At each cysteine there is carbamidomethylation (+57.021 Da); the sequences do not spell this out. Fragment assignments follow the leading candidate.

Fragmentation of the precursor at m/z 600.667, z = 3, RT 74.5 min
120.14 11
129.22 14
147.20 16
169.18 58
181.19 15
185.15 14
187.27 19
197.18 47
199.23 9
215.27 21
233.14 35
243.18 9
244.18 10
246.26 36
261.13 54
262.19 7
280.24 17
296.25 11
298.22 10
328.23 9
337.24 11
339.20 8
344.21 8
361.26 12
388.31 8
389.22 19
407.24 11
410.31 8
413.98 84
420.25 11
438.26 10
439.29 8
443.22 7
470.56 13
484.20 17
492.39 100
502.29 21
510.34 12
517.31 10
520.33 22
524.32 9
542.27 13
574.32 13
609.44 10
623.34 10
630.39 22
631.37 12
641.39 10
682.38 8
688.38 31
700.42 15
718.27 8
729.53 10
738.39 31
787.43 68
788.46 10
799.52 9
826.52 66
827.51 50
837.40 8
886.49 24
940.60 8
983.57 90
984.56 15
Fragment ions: y1 at 147.20, y2 at 246.26, y3 at 361.26, y3^2+ at 181.19, y5 at 574.32, y6 at 688.38, y7 at 787.43, y8 at 886.49, y9 at 983.57, y9^2+ at 492.39, b2 at 215.27, b5 at 520.33, b7 at 718.27, y4-NH3 at 443.22, b2-H2O at 197.18, b5-H2O at 502.29, b7-H2O at 700.42, a2 at 187.27, b3-H2O or y3-NH3 at 344.21, imm F at 120.14, y7 13C at 788.46, y9 13C at 984.56
Interpretation: ITFSAPTVPVVNNVDVK
Confidence in the match: 0.99
Close rivals: none
Molecular formula: C82H134N20O25
Theoretical neutral mass: 1798.9829 Da
Bond coverage: 11 of 16

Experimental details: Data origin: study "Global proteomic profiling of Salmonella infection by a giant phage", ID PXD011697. Experimental condition: organism: Salmonella enterica serovar Typhimurium; material: cells; medium: M9CA medium with glucose. Digestion enzyme: trypsin. The spectra were recorded on Orbitrap Fusion Lumos. Fragment m/z values are accurate only to about 0.5.